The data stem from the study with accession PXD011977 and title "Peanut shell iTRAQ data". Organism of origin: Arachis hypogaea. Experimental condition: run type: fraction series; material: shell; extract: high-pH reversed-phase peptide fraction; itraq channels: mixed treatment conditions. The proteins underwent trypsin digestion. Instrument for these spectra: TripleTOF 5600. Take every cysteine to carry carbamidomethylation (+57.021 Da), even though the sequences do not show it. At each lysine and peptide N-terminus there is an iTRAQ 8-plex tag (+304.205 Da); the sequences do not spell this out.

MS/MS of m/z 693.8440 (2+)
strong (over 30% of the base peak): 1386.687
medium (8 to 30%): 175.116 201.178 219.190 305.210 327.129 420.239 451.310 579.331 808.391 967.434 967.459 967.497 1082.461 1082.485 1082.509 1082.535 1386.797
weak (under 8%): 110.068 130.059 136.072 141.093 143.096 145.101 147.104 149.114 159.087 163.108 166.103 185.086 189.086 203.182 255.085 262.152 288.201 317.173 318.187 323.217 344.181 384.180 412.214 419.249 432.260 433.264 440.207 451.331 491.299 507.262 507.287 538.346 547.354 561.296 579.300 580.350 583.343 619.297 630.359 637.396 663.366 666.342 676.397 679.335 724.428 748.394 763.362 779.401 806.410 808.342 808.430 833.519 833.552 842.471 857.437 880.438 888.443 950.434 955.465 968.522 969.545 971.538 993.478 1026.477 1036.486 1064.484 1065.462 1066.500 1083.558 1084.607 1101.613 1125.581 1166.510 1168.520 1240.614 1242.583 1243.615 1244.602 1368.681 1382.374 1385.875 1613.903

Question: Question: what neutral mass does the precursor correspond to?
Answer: That works out to 1385.673 Da: (m/z − 1.00728) × 2.

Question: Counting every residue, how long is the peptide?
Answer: The peptide has 9 residues.

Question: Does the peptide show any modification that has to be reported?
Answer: Yes, modified as follows: deamidation on N1.

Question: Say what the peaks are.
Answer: 175.116 -> y_1 | 262.152 -> y_2 | 420.239 -> b_1 | 432.260 -> y_4 | 507.262 -> b_2 | 579.331 -> y_5 | 808.391 -> b_4 | 880.438 -> y_7 | 950.434 -> y_8-NH3 | 955.465 -> b_5 | 967.459 -> y_8 | 1026.477 -> b_6

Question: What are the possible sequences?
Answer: {"N[Deamidated]SWDFAVSR": 0.99}

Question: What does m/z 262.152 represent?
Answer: What appears at m/z 262.152 is y_2, namely the last 2 residues (SR), charge 1+.

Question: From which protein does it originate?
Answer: Uncharacterized protein (Ahy_B06g086102, A0A444YWP8), residues 146 to 154.

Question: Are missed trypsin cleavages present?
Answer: Missed sites: 0.

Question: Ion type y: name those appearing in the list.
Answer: y1, y2, y4, y5, y7 and y8.